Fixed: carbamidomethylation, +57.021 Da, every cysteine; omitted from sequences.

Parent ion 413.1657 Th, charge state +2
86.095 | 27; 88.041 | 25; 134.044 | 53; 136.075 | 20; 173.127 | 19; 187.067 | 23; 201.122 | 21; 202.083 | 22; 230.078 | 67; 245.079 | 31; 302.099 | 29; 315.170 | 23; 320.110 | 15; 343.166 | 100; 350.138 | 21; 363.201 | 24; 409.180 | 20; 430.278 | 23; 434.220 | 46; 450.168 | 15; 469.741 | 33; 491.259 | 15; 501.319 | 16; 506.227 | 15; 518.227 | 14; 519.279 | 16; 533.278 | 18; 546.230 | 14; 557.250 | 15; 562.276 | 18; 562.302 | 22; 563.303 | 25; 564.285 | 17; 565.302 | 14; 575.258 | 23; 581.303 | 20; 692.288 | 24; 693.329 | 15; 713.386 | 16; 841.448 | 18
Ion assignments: 134.044 y1+; 320.110 y3+; 230.078 b2+; 343.166 b3+; 506.227 b4+; 692.288 b6+; 245.079 y2-H2O+; 302.099 y3-H2O+; 546.230 b5-NH3+; 202.083 a2+; 315.170 a3+; 350.138 internal YGE; 86.095 Imm-L/I; 88.041 Imm-D; 136.075 Imm-Y
Suggested sequence: NDIYGED
How sure: 0.85
Mods: none | Molecular formula: C34H48N8O16 | Theoretical neutral mass: 824.3188 Da | Precursor error: -2.4 ppm | Explained intensity: 49% | From protein: Rab GDP dissociation inhibitor beta (GDI2, P50395) | Organism: Homo sapiens

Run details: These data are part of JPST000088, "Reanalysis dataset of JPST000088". Origin (species): Homo sapiens. The proteins underwent trypsin digestion. Data were collected on TripleTOF 5600.